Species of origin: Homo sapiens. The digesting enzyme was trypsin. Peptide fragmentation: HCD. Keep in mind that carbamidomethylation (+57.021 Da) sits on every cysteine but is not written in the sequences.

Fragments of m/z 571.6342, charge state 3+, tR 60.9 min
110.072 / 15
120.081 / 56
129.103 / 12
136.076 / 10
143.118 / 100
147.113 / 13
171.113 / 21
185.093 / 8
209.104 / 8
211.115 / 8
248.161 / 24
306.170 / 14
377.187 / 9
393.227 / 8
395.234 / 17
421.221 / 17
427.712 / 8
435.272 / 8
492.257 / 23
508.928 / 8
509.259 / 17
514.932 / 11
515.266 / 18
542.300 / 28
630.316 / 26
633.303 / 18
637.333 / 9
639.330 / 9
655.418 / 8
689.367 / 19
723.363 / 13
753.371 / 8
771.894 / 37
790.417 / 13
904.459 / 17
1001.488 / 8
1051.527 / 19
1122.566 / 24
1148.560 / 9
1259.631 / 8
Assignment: GLPSVHAFNTFFFTK - 0.99
Modifications: none
Chemical formula: C84H117N19O20
Calculated mass: 1711.8722 Da
Precursor mass error: +5.0 ppm
Matched intensity: 79%
Bond coverage: 12 of 14
Source protein: Sentrin-specific protease 1 (SENP1, Q9P0U3)
Protein positions: 486-500
Species: Homo sapiens
Precursor neutral mass: 1711.881 Da
Order taken from the database: G1-L2, S4-V5
Ions assigned: imm H (110.072), imm F (120.081), y1-H2O (129.103), a2 (143.118), y1 (147.113), b2 (171.113), internal-PS (185.093), internal-HA (209.104), y2 (248.161), y3 (395.234), internal-PSVH (421.221), internal-PSVHA (492.257), y13^3 (514.932), y13^3 M+1 (515.266), y4 (542.300), y10^2 (630.316), internal-PSVHAF (639.330), y5 (689.367), y12^2 (723.363), y13^2 (771.894), y6 (790.417), y7 (904.459), y8 (1051.527), y9 (1122.566), y10 (1259.631)